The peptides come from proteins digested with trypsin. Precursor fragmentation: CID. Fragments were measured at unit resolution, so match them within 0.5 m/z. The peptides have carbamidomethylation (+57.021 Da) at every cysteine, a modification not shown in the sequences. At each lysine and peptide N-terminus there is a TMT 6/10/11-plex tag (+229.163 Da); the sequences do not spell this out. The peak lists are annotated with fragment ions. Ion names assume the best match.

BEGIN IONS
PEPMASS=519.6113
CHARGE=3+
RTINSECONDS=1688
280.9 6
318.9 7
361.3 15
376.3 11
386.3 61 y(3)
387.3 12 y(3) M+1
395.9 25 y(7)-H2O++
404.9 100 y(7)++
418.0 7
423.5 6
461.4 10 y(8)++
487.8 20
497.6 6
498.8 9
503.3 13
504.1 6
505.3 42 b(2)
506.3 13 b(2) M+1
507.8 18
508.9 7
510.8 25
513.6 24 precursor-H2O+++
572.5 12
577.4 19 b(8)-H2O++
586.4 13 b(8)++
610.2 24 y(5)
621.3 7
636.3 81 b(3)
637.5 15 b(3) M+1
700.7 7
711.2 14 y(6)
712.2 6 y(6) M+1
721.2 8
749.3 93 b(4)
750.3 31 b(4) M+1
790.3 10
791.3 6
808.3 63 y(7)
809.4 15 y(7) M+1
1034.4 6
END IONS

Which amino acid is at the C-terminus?
Arginine, i.e. R.

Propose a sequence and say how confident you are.
QFMLPTSHPNR - very strong, 99%

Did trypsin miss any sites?
No, none.

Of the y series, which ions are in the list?
y3, y5, y6, y7 and y8.

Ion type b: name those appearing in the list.
b2, b3, b4 and b8.